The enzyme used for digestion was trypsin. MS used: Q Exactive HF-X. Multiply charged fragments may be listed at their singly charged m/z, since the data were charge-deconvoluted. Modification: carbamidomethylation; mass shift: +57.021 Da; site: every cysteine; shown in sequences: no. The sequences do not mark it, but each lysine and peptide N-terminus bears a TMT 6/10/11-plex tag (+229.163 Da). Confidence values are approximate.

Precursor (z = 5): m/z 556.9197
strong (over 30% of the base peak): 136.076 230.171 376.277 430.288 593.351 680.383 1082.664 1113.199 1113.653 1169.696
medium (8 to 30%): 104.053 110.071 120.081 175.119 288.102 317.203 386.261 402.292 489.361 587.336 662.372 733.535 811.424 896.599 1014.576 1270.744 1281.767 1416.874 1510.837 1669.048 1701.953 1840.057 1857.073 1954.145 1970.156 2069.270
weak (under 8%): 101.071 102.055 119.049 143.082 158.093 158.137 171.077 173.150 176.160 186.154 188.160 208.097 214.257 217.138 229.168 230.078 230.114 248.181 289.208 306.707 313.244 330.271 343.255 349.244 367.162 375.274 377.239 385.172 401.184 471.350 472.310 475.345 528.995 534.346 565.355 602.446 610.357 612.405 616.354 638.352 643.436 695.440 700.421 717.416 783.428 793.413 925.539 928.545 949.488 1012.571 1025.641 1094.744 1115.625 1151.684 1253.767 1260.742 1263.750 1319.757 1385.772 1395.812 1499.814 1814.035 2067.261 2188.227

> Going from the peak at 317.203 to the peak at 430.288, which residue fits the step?
The separation is 113.085, consistent with leucine or isoleucine (L/I) at residue mass 113.084.

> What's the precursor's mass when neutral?
The m/z less the proton mass (1.00728), all multiplied by 5, is 2779.562 Da.

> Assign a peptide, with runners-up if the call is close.
SLYSMIKNDTSGEYKK [99%]

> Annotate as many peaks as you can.
imm. E 102.055
imm. M 104.053
imm. Y 136.076
int. ND 230.078
intact tag 230.171
a1 289.208
b1 317.203
y1 376.277
a2 402.292
b2 430.288
int. IK 471.350
int. KN 472.310
a3 565.355
int. KND 587.336
b3 593.351
b4-H2O 662.372
b4 680.383
int. IKND 700.421
y2 733.535
a5 783.428
b5-H2O 793.413
b5 811.424
y3 896.599
y4 1025.641
y5 1082.664
y6-H2O 1151.684
y6 1169.696
a7 1253.767
b7-H2O 1263.750
y7 1270.744
b7 1281.767
y8 1385.772
b8 1395.812
y9 1499.814
b9 1510.837
y10-NH3 1840.057
y10 1857.073
y11 1970.156
y13 2188.227

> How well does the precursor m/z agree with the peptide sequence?
m/z calculated: 556.9193. Resulting error: +0.7 ppm.

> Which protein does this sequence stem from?
Annexin A6 (ANXA6, P08133), residues 300 to 315.

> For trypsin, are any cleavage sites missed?
Uncut after K7 and K15; total 2.

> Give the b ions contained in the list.
b1, b2, b3, b4, b5, b7, b8 and b9.